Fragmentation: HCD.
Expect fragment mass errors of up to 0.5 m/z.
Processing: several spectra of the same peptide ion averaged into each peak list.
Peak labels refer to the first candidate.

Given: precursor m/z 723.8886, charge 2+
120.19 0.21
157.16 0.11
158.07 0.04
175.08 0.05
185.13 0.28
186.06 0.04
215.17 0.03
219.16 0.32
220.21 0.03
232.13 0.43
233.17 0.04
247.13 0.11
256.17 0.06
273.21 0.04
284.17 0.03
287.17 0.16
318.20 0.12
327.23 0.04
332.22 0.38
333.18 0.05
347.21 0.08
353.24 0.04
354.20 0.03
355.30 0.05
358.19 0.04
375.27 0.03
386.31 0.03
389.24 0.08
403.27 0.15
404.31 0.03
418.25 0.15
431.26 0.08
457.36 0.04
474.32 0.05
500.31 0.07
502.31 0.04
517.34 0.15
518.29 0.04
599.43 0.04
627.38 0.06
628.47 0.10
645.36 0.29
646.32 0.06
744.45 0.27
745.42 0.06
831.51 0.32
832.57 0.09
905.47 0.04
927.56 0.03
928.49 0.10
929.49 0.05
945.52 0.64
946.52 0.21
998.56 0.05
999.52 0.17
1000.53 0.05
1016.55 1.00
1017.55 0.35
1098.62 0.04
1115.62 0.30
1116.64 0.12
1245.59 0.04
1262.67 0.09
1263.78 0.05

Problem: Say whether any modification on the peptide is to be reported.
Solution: No reportable modification.

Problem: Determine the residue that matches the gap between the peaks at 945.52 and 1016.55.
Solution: The two peaks differ by 71.03; this matches alanine (A), residue mass 71.04.

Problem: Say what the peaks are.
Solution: {"175.08": "y(1)", "232.13": "y(2)", "347.21": "y(3)", "418.25": "y(4)", "517.34": "y(5)", "645.36": "y(6)", "744.45": "y(7)", "831.51": "y(8)", "945.52": "y(9)", "1016.55": "y(10)", "1115.62": "y(11)", "1262.67": "y(12)", "185.13": "b(2)", "332.22": "b(3)", "431.26": "b(4)", "502.31": "b(5)", "215.17": "y(2)-NH3", "500.31": "y(5)-NH3", "627.38": "y(6)-H2O", "927.56": "y(9)-H2O", "928.49": "y(9)-NH3", "998.56": "y(10)-H2O", "999.52": "y(10)-NH3", "1098.62": "y(11)-NH3", "1245.59": "y(12)-NH3", "599.43": "b(6)-NH3", "403.27": "a(4)", "474.32": "a(5)", "157.16": "a(2) or y(1)-H2O", "120.19": "Imm-F", "518.29": "y(5) iso1", "646.32": "y(6) iso1", "745.42": "y(7) iso1", "832.57": "y(8) iso1", "929.49": "y(9)-NH3 iso1", "946.52": "y(9) iso1", "1000.53": "y(10)-NH3 iso1", "1017.55": "y(10) iso1", "1116.64": "y(11) iso1", "1263.78": "y(12) iso1"}

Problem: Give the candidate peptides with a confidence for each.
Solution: LAFVANSVQVADGR (99%)